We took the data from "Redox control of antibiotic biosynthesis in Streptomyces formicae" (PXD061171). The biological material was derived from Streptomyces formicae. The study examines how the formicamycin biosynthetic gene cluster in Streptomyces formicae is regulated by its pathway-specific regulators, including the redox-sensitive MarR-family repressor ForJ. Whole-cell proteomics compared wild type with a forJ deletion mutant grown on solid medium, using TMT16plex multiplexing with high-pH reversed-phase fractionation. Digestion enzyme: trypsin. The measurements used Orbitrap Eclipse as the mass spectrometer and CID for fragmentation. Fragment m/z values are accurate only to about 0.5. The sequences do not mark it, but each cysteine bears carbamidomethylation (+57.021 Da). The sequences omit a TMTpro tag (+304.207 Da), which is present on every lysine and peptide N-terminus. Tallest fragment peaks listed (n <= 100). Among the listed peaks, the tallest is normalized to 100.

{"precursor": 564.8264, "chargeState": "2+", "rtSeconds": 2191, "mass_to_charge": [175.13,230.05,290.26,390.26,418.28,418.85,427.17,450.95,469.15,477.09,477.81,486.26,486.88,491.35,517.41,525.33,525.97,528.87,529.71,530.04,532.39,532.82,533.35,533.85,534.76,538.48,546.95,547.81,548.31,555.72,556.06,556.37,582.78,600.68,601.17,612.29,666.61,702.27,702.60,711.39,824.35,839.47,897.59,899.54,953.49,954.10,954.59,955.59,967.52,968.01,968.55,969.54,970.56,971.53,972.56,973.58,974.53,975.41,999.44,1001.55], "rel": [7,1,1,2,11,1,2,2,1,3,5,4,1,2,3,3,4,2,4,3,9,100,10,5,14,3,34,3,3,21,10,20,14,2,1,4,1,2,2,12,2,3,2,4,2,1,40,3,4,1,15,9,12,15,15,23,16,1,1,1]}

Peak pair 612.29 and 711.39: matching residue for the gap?
The gap comes to 99.10. The residue that fits is valine (V), residue mass 99.07.

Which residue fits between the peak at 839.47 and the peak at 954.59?
gap=115.12; residue=aspartate (D); residue mass=115.03

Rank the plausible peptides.
IVGQHDR
Estimated confidence: 99%

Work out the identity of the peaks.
{"b6+": 954.59, "prec-H2O++": 555.72, "y6+": 711.39, "b1+": 418.28, "y1+": 175.13, "b6++": 477.81, "y5+": 612.29, "b2+": 517.41, "b6+ isotope": 955.59, "b5+": 839.47}

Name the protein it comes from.
DUF1918 domain-containing protein (KY5_1384, A0A291Q468), residues 15 to 21.